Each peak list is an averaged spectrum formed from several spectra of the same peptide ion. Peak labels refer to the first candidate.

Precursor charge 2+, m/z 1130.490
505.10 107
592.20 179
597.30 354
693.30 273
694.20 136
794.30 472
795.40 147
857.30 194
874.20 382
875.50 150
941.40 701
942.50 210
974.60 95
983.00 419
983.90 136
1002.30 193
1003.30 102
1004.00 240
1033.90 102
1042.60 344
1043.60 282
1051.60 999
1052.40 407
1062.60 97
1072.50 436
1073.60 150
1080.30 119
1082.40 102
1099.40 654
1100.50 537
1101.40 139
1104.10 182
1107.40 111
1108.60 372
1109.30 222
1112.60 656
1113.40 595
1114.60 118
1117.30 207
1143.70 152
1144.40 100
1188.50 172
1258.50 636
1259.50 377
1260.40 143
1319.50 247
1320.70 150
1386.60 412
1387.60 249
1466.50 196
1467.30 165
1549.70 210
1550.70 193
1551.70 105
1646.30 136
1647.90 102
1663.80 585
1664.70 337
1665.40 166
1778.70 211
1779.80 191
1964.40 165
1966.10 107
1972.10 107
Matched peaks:
505.10	y4
592.20	y5
693.30	y6
794.30	y7
941.40	y8
1072.50	y9
1258.50	y11
1386.60	y12
1549.70	y13
1663.80	y14
1778.70	y15
983.00	y16++
1051.60	y17++
597.30	b5
874.20	b7
1002.30	b8
1117.30	b9
1188.50	b10
1319.50	b11
1466.50	b12
1042.60	y17-H2O++
857.30	b7-NH3
1099.40	b9-H2O
795.40	y7 M+1
942.50	y8 M+1
1003.30	b8 M+1
1073.60	y9 M+1
1100.50	b9-H2O M+1
1259.50	y11 M+1
1320.70	b11 M+1
1387.60	y12 M+1
1467.30	b12 M+1
1550.70	y13 M+1
1664.70	y14 M+1
1779.80	y15 M+1
Ranked matches:
1. TGHWDNYKDAMFTTSSENR (high)
Bonds covered: 14 of 18; Source protein: Threonine--tRNA ligase (thrS, P0A8M3); Order not shown by the fragments: T1-G2, S16-R19

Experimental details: Source organism: Escherichia coli. These are CID spectra. Fragment masses are of low resolution, good to about 0.5 m/z.